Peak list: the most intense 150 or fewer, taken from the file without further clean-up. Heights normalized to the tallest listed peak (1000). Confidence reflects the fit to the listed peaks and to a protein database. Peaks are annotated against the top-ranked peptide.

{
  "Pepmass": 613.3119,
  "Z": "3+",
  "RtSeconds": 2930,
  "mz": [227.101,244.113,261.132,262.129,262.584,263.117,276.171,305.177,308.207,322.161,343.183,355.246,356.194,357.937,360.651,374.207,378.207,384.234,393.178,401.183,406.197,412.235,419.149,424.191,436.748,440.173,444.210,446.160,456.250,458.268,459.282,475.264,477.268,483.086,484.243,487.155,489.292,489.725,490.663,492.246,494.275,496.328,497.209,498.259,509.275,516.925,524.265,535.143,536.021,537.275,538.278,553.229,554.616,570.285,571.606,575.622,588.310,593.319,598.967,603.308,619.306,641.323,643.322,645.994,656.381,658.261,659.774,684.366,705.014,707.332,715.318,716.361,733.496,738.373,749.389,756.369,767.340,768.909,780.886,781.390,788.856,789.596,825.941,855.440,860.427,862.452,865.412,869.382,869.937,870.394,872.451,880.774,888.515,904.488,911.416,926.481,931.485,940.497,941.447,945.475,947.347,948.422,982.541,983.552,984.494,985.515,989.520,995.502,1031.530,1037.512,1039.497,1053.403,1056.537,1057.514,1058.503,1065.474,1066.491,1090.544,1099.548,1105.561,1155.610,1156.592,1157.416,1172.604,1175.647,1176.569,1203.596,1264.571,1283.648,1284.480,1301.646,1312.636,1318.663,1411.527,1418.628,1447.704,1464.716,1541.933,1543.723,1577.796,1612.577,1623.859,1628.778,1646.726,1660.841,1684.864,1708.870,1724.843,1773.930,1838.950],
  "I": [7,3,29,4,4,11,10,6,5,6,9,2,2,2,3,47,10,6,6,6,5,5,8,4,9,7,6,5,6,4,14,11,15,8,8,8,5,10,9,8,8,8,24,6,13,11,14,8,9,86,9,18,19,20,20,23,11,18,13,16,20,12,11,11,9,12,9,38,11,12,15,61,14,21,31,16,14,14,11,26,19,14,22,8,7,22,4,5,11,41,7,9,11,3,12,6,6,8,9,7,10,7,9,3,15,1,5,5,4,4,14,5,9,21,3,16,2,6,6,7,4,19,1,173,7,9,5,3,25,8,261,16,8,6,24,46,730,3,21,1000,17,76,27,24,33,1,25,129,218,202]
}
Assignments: 356.194 b3-H2O, 374.207 b3, 406.197 int. IYE, 424.191 int. M(+15.99)IY, 475.264 y4, 509.275 a4, 537.275 b4, 538.278 b4 isotope, 553.229 int. M(+15.99)IYE, 619.306 y6, 716.361 y7, 780.886 y14-NH3++, 855.440 y8-NH3, 872.451 y8, 1155.610 b10-CH4SO, 1172.604 y11, 1283.648 y12-H2O, 1301.646 y12, 1447.704 y13-NH3, 1464.716 y13, 1577.796 y14, 1660.841 y15-CH4SO, 1724.843 y15
Best match: LM(+15.99)IYEVSNRPSGVSNR
Certainty: very high, 99%
Next best: -
Modifications: oxidation on M2
Elemental formula: C77H128N24O26S
Error: -0.7 ppm
Bond coverage: 9 of 15
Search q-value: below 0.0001
From protein: Immunoglobulin lambda variable 2-14 (IGLV2-14, P01704)
Taxon: Homo sapiens
Residues whose order the peaks leave open: V6-N8, S11-G12, V13-R16

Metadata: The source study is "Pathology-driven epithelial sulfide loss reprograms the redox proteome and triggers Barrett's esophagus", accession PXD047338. This sample is of Homo sapiens origin. The sample: material: esophageal biopsy. The enzyme used for digestion was trypsin. Run on timsTOF Pro 2.